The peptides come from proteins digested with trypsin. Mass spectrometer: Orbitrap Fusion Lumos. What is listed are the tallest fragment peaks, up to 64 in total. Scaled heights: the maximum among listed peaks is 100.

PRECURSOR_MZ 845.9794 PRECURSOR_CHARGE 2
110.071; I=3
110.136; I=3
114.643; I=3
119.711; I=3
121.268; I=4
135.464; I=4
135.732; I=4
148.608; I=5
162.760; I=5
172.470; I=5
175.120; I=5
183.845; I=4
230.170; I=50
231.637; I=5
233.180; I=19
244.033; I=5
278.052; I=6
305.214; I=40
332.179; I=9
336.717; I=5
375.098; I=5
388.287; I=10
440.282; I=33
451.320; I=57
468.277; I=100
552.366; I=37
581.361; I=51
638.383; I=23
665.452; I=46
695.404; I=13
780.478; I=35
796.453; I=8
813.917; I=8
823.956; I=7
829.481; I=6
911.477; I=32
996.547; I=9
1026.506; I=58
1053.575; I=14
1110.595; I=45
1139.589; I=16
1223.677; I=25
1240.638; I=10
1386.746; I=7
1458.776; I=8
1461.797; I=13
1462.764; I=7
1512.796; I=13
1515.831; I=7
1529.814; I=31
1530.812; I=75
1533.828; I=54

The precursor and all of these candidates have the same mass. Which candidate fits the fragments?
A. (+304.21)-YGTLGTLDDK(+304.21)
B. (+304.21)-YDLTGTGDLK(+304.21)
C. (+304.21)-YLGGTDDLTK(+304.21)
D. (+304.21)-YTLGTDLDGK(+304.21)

C, (+304.21)-YLGGTDDLTK(+304.21). For the b and y ions, the match counts are 5 for A, 4 for B, 17 for C and 4 for D.

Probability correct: 99%
Peak annotations:
y1+ 451.32
y2+ 552.37
y3+ 665.45
y4+ 780.48
y6+ 996.55
y7+ 1053.58
y8+ 1110.60
y9+ 1223.68
b1+ 468.28
b2+ 581.36
b3+ 638.38
b4+ 695.40
b5+ 796.45
b6+ 911.48
b7+ 1026.51
b8+ 1139.59
b9+ 1240.64
a1+ 440.28
whole tag 305.21